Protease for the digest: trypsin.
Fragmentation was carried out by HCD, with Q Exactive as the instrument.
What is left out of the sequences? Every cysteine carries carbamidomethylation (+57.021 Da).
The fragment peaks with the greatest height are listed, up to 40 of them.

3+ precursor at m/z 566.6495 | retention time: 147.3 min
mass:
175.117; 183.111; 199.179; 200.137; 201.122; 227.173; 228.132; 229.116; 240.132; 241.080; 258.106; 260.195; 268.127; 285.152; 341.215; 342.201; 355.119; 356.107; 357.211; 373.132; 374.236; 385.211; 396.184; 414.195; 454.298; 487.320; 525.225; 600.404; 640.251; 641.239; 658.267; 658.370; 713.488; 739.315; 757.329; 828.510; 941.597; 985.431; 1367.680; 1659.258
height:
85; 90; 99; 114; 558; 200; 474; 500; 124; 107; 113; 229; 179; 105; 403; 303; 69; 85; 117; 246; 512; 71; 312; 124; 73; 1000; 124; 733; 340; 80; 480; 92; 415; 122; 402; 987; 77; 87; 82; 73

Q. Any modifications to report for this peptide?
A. Modifications to report: none.

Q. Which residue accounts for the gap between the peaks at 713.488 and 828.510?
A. The spacing comes out at 115.022. That corresponds to aspartate (D), residue mass 115.027.

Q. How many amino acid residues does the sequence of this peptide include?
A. A total of 15 residues.

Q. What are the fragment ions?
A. 260.195 (y2 +LK), 374.236 (y3 +N), 487.320 (y4 +L), 600.404 (y5 +L), 713.488 (y6 +I), 828.510 (y7 +D), 941.597 (y8 +I), 414.195 (b4), 658.267 (b6 +ED), 757.329 (b7 +V), 985.431 (b9 +ID), 357.211 (y3-NH3), 268.127 (b3-H2O), 396.184 (b4-H2O), 525.225 (b5-H2O), 640.251 (b6-H2O), 641.239 (b6-NH3), 739.315 (b7-H2O), 199.179 (int IL-CO), 200.137 (int VQ-CO), 201.122 (int ID-CO), 227.173 (int IL), 228.132 (int VQ), 229.116 (int ID), 258.106 (int QE), 285.152 (int GVQ), 341.215 (int LLN), 342.201 (int IDI), 355.119 (int QED-H2O), 373.132 (int QED), 454.298 (int ILLN)

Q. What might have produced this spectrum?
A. EGVQEDVIDILLNLK (99%)

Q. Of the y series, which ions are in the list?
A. y2, y3, y4, y5, y6, y7 and y8.

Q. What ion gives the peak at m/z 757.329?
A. For m/z 757.329, the assignment is b7: the first 7 residues (EGVQEDV), charge 1+.

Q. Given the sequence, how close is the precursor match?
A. m/z calculated: 566.6488. Resulting error: +1.1 ppm.

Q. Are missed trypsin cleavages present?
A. Zero.